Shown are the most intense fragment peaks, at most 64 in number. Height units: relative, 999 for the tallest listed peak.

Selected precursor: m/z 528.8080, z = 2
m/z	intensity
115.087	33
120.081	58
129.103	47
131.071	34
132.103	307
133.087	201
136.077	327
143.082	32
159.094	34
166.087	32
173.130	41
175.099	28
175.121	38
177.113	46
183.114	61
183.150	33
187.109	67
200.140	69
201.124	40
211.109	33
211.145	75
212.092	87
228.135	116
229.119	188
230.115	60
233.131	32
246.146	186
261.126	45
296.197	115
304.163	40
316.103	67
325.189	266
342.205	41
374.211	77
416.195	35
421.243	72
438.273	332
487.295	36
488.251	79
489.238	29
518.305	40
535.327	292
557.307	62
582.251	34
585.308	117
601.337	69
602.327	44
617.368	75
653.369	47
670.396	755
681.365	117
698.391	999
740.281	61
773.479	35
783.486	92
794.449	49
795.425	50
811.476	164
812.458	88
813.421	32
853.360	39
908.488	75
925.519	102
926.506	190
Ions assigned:
* 132.10 = y1
* 246.15 = y2
* 211.15 = b2
* 438.27 = b4
* 535.33 = b5
* 698.39 = b6
* 811.48 = b7
* 925.52 = b8
* 228.14 = y2-H2O
* 229.12 = y2-NH3
* 342.21 = y3-NH3
* 602.33 = y5-NH3
* 926.51 = y8-NH3
* 421.24 = b4-NH3
* 518.31 = b5-NH3
* 681.37 = b6-NH3
* 794.45 = b7-NH3
* 908.49 = b8-NH3
* 183.15 = a2
* 670.40 = a6
* 233.13 = internal PY-CO
* 261.13 = internal PY
* 325.19 = internal PLN
* 374.21 = internal PYL
* 488.25 = internal LNPY
* 585.31 = internal PLNPY
* 136.08 = Y immonium
Best hit: IPLNPYLNL (prob. 95%)
Mods: none
Formula: C51H81N11O13
Monoisotopic mass: 1055.6015 Da
Mass error: -0.1 ppm
Intensity explained: 71%
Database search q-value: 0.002
From protein: Isoform 2 of Ribonucleoprotein PTB-binding 1 (RAVER1, Q8IY67-2)
Residues the ladder does not order: I1-P2, L3-N4

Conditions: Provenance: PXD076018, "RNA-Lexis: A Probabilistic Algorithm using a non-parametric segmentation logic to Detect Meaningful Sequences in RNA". Sample species: Homo sapiens. Peptides were generated by digestion with trypsin. Mass spectrometer used: Orbitrap Exploris 480. The peak lists were processed by MaxQuant, which moves fragments of known charge to their 1+ m/z.